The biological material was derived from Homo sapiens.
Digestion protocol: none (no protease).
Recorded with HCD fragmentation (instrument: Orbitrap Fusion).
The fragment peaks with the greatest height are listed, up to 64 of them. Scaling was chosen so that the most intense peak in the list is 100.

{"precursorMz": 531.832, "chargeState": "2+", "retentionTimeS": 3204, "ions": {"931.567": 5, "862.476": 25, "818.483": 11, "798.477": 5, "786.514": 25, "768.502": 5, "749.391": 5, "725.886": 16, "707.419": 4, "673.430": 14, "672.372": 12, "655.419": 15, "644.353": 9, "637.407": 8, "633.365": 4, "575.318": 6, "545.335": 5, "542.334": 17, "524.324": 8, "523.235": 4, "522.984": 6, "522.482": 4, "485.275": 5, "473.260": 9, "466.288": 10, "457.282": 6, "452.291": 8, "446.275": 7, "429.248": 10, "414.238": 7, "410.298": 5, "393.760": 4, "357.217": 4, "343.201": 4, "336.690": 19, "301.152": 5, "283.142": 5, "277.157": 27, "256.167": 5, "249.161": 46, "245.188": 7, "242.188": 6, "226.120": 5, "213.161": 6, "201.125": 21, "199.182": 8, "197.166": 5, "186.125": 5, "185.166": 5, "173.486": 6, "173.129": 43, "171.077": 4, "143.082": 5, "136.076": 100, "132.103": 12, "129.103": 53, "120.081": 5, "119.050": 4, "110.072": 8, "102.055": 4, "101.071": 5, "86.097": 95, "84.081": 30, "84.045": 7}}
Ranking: {"YLIKDGKLI": 0.99}
Mods: none | Intensity explained: 58% | Cleavages seen: 6 of 8 | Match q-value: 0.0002 | Protein: Large ribosomal subunit protein uL3 (RPL3, P39023) | Residues: 291-299 | Organism: Homo sapiens | Stretches of unproven order: Y1-L2, G6-K7
Ions assigned: 84.081 (immonium K-NH3) | 86.097 (immonium L/I) | 132.103 (y1) | 136.076 (immonium Y) | 186.125 (int(GK)) | 242.188 (int(IK)) | 245.188 (y2) | 249.161 (a2) | 277.157 (b2) | 301.152 (int(KDG)) | 336.690 (b6-H2O++) | 357.217 (int(IKD)) | 393.760 (y7++) | 414.238 (int(IKDG)) | 429.248 (int(KDGK)) | 457.282 (b8-H2O++) | 466.288 (b8++) | 545.335 (y5) | 633.365 (b5) | 655.419 (y6-H2O) | 672.372 (b6-H2O) | 673.430 (y6) | 768.502 (y7-H2O) | 786.514 (y7) | 818.483 (b7) | 931.567 (b8)